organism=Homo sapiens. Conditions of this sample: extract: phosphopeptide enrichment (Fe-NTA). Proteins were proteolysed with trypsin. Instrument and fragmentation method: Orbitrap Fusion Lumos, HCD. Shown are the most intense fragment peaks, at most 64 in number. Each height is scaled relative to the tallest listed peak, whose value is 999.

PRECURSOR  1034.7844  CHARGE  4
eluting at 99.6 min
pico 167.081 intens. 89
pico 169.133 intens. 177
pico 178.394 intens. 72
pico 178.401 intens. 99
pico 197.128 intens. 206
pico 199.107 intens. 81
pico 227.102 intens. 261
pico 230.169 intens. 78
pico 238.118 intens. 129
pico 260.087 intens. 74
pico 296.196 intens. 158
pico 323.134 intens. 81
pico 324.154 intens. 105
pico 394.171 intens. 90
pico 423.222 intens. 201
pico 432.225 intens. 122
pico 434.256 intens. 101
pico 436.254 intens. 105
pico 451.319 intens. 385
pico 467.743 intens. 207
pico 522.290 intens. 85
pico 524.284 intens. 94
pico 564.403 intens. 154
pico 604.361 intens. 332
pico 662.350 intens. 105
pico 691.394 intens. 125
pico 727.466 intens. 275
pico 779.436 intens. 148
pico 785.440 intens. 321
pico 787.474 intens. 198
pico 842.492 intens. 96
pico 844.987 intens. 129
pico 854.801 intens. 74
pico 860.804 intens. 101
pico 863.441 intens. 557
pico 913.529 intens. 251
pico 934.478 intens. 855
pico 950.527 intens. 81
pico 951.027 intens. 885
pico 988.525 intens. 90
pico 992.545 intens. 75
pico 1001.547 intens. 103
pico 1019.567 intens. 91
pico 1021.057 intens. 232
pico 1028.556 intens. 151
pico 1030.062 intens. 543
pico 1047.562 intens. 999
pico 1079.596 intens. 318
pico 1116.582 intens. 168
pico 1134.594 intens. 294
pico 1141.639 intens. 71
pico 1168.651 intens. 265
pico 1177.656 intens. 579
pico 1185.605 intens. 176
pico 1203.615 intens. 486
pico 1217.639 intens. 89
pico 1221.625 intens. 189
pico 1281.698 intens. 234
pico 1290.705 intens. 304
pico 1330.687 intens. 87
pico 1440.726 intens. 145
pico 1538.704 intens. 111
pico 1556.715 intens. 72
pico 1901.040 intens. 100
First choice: [TMTpro]-EGLSGDALSSPS[Phospho]APEPVVGTPDDK[TMTpro]LDADYIK[TMTpro] 0.65 or [TMTpro]-EGLSGDALSS[Phospho]PSAPEPVVGTPDDK[TMTpro]LDADYIK[TMTpro] 0.20 or [TMTpro]-EGLSGDALSSPSAPEPVVGT[Phospho]PDDK[TMTpro]LDADYIK[TMTpro] 0.15
The doubt is over which residue is modified.
Organism: Homo sapiens | Precursor neutral mass: 4135.108 Da
Annotation, taking the likeliest candidate: 169.133 is PV-28 internal, 197.128 is PV internal, 199.107 is TP internal, 227.102 is PE internal, 260.087 is SGD internal, 296.196 is PVV internal, 324.154 is PEP internal, 423.222 is PEPV internal, 434.256 is b1, 451.319 is y1, 522.290 is PEPVV internal, 564.403 is y2, 604.361 is b3, 691.394 is b4, 727.466 is y3, 785.440 is y16^3, 787.474 is y8^2, 842.492 is y4, 844.987 is y9^2, 860.804 is y18^3, 863.441 is b6, 913.529 is y5, 934.478 is b7, 951.027 is y11^2, 988.525 is PDDK[TMTpro]LD internal, 992.545 is y12-18^2, 1001.547 is y12^2, 1019.567 is a8, 1021.057 is y13-18^2, 1028.556 is y6, 1030.062 is y13^2, 1047.562 is b8, 1079.596 is y14^2, 1116.582 is b9-18, 1134.594 is b9, 1141.639 is y7, 1168.651 is y16-18^2, 1177.656 is y16^2, 1203.615 is b10-18, 1221.625 is b10, 1281.698 is y18-18^2, 1290.705 is y18^2, 1538.704 is b13-18, 1556.715 is b13, 1901.040 is y11